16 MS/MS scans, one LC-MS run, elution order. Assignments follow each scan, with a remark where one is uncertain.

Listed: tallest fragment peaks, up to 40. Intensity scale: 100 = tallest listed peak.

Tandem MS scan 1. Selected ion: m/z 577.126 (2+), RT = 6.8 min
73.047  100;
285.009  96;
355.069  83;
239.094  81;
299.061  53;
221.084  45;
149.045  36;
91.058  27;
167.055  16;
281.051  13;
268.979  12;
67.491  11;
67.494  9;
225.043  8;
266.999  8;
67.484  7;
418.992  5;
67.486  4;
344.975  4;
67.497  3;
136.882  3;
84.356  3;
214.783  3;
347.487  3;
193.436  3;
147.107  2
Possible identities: unassigned
Observed mass: 1152.237 Da

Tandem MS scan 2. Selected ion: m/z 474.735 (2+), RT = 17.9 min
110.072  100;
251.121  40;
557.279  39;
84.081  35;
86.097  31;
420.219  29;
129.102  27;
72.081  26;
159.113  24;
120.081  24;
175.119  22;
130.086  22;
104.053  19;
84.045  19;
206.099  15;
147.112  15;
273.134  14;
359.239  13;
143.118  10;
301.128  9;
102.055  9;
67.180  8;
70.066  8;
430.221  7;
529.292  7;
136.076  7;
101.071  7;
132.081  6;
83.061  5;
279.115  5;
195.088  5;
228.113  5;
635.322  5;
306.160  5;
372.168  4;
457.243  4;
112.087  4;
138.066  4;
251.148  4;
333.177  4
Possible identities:
1. HYAMIGEK	35%
Observed mass: 947.455 Da
Peak labels:
- 110.072: immonium H
- 84.081: immonium K-NH3
- 86.097: immonium L/I
- 129.102: y1-H2O
- 130.086: y1-NH3
- 104.053: immonium M
- 84.045: immonium E-H2O
- 147.112: y1
- 273.134: a2
- 301.128: b2
- 102.055: immonium E
- 136.076: immonium Y
- 372.168: b3
- 333.177: y3

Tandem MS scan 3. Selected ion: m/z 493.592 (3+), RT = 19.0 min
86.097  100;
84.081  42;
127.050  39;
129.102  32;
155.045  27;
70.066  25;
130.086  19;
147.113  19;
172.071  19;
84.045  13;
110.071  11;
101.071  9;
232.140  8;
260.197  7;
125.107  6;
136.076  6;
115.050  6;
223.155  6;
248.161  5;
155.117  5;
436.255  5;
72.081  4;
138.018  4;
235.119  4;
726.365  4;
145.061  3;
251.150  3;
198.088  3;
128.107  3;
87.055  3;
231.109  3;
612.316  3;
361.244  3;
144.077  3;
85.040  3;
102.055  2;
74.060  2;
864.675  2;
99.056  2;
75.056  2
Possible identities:
1. GNPPHEGTQSILTK	55%
Observed mass: 1477.754 Da
Peak labels:
- 86.097: immonium L/I
- 84.081: immonium K-NH3
- 129.102: y1-H2O
- 155.045: b2-NH3
- 70.066: immonium P
- 130.086: y1-NH3
- 147.113: y1
- 172.071: b2
- 84.045: immonium E-H2O
- 110.071: immonium H
- 101.071: immonium Q
- 248.161: y2
- 235.119: PH internal
- 87.055: immonium N
- 361.244: y3
- 144.077: a2
- 102.055: immonium E
- 74.060: y1++

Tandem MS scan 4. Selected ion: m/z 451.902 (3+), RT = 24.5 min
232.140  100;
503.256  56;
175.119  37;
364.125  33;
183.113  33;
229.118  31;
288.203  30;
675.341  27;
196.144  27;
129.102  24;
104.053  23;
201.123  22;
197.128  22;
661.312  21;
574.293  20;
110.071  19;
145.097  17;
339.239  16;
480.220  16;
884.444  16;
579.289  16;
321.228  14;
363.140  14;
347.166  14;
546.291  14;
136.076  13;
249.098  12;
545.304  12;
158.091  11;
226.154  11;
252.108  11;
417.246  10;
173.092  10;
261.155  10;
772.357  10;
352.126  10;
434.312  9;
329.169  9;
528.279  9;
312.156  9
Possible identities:
1. HNVEVMVANVNK	85%
PTMs: none | Elemental formula: C57H96N18O18S | Calculated monoisotopic mass: 1352.6871 Da | Protein match: HAD hydrolase, IIB family protein (BG04_5384, A0A0B6AXQ5) | Protein positions: 199-210 | Observed mass: 1352.684 Da
Peak labels:
- 129.102: y1-H2O
- 104.053: immonium M
- 110.071: immonium H
- 480.220: b4
- 579.289: b5
- 545.304: y5
- 252.108: b2
- 261.155: y2
- 528.279: y5-NH3

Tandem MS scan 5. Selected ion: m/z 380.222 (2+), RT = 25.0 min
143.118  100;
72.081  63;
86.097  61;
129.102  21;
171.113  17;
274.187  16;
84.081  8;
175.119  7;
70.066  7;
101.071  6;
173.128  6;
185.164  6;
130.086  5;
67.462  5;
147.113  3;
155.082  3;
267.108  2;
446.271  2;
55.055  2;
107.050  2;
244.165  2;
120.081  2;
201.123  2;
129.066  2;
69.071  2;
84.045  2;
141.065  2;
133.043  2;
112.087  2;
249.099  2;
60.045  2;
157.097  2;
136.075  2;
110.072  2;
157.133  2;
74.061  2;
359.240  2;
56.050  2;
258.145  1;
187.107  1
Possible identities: unknown
Observed mass: 758.429 Da

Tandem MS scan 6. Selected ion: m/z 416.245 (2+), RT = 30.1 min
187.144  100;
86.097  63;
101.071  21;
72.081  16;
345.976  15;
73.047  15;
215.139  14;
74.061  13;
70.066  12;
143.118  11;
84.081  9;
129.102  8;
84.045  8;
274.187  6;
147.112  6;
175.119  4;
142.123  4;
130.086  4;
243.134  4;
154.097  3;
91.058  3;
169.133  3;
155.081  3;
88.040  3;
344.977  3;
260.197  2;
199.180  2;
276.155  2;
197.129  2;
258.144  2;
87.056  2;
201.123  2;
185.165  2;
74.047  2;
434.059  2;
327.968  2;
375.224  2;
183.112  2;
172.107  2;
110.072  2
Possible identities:
1. TLLEVEK	30%
Observed mass: 830.475 Da
Peak labels:
- 187.144: a2
- 86.097: immonium L/I
- 72.081: immonium V
- 215.139: b2
- 74.061: a1
- 84.081: immonium K-NH3
- 129.102: y1-H2O
- 84.045: immonium E-H2O
- 147.112: y1
- 130.086: y1-NH3
- 243.134: LE internal
- 276.155: y2
- 197.129: b2-H2O
- 258.144: y2-H2O
- 375.224: y3

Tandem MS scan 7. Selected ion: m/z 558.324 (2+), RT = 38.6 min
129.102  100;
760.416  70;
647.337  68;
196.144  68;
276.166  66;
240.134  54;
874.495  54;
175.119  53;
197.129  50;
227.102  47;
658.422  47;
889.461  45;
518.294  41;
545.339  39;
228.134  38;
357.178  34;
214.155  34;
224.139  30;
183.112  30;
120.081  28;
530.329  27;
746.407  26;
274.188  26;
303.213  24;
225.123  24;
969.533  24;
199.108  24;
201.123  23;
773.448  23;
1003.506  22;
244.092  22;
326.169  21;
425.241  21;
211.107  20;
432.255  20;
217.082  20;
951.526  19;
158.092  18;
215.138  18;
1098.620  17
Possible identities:
1. QLTDLIERK	99%
PTMs: none | Elemental formula: C48H86N14O16 | Calculated monoisotopic mass: 1114.6346 Da | Protein match: FeS assembly protein SufD (sufD, A0A0B6AN83) | Protein positions: 425-433 | Observed mass: 1114.633 Da
Peak labels:
- 129.102: y1-H2O
- 874.495: y7
- 658.422: y5
- 545.339: y4
- 214.155: a2
- 224.139: b2-H2O
- 303.213: y2
- 225.123: b2-NH3
- 969.533: b8
- 773.448: y6
- 326.169: b3-NH3
- 432.255: y3
- 951.526: b8-H2O
Apparently also in the isolation window: INEIELETR (2+), giving y1 175.119, b2 228.134, y2 276.166, b3 357.178, y4 518.294, y5 647.337, y6 760.416, y7 889.461, y8 1003.506

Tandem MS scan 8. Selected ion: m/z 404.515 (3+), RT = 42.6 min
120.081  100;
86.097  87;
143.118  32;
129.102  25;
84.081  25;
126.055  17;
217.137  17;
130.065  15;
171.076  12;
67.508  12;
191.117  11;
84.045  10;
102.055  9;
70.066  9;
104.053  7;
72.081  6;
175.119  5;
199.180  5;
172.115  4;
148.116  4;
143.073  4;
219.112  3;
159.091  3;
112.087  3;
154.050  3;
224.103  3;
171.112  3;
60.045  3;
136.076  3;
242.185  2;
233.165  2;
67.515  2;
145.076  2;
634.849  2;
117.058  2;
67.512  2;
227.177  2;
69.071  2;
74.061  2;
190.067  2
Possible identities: not identified
Observed mass: 1210.523 Da

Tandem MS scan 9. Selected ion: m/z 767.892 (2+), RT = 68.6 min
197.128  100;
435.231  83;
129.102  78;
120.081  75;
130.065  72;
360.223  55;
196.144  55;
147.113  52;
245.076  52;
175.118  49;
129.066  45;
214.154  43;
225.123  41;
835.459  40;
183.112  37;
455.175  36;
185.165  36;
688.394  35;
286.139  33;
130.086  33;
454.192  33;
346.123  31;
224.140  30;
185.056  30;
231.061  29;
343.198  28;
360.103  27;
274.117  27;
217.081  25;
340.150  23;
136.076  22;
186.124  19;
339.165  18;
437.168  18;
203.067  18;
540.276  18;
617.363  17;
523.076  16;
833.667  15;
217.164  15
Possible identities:
1. QLDDEVFAGTVNVK	45%
2. QIDDEVFAGTVNVK	45%
Observed mass: 1533.769 Da
Peak labels, assuming the first:
- 129.102: y1-H2O
- 120.081: immonium F
- 360.223: y3
- 147.113: y1
- 214.154: a2
- 225.123: b2-NH3
- 835.459: y8
- 455.175: b4-NH3
- 688.394: y7
- 130.086: y1-NH3
- 454.192: b4-H2O
- 224.140: b2-H2O
- 343.198: y3-NH3
- 360.103: DDE internal
- 340.150: b3-NH3
- 339.165: b3-H2O
- 617.363: y6

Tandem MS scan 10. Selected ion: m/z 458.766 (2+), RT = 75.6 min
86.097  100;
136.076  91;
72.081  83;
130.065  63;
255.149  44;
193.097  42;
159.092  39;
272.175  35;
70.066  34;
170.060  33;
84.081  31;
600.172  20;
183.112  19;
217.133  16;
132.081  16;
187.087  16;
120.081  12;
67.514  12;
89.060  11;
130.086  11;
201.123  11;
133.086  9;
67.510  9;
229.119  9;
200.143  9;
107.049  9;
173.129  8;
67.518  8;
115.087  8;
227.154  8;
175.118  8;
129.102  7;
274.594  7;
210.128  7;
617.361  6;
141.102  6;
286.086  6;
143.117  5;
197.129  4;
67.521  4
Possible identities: unassigned
Observed mass: 915.517 Da

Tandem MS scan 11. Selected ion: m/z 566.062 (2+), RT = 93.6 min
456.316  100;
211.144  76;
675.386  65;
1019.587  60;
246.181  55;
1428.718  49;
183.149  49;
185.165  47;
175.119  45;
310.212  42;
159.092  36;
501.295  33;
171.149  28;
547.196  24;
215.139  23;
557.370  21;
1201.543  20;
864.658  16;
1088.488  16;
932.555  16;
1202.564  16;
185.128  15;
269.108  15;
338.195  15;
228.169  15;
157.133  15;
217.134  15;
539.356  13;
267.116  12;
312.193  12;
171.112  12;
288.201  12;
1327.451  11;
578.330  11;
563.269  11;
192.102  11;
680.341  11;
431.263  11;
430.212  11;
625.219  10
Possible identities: unassigned
Observed mass: 1130.109 Da

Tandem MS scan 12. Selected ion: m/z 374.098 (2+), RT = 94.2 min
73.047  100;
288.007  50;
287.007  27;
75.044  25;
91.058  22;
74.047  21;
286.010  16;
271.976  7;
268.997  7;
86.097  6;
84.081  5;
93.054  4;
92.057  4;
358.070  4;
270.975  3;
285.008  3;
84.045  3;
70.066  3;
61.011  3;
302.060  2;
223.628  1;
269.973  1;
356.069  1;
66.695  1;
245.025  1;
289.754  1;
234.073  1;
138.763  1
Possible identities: not identified
Observed mass: 746.181 Da

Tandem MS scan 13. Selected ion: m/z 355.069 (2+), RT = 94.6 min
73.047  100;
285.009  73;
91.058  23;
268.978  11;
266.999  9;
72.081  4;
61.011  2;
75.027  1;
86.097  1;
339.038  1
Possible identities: no reliable match
Observed mass: 708.123 Da

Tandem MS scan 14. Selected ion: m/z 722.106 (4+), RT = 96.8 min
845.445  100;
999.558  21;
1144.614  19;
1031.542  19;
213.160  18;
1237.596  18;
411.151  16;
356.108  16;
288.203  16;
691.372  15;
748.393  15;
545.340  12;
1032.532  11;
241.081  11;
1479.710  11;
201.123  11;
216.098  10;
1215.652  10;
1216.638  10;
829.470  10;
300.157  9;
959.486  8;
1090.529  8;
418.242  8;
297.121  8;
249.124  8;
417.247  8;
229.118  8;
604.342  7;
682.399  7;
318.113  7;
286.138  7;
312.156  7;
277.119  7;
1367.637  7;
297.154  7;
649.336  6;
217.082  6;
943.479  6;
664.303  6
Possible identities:
1. LVEEDMADVYLKLEFMNPGSSVKDR	90%
PTMs: none | Elemental formula: C126H201N31O42S2 | Calculated monoisotopic mass: 2884.3987 Da | Protein match: Cysteine synthase (cysK, A0A0B6AH14) | Protein positions: 23-47 | Observed mass: 2884.395 Da
Peak labels:
- 845.445: y8
- 213.160: b2
- 1237.596: y11
- 691.372: y6
- 748.393: y7
- 1479.710: y13
- 201.123: VE-CO internal
- 959.486: y9
- 1090.529: y10
- 418.242: y3
- 249.124: EF-CO internal
- 229.118: VE internal
- 604.342: y5
- 318.113: DMA internal
- 286.138: ADV internal
- 277.119: EF internal

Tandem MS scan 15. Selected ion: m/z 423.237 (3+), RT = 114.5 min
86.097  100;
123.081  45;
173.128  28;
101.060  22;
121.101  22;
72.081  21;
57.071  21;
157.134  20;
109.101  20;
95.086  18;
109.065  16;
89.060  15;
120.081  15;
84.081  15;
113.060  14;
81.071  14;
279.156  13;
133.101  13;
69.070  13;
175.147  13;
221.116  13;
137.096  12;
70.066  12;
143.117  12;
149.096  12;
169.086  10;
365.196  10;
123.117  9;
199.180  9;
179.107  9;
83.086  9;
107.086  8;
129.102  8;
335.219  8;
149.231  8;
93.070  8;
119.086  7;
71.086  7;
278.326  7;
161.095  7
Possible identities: no confident match
Observed mass: 1266.689 Da

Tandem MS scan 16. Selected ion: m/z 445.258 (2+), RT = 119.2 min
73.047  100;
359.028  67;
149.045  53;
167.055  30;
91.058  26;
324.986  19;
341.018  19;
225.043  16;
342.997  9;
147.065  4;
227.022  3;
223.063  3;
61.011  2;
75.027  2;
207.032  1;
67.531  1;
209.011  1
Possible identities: none found
Observed mass: 888.501 Da

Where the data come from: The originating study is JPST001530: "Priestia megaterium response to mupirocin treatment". Organism of origin: Priestia megaterium NBRC 15308 = ATCC 14581. Conditions of this sample: strain: NBRC 15308 (ATCC 14581). Proteins were subjected to digestion with trypsin. Acquisition was done on Q Exactive.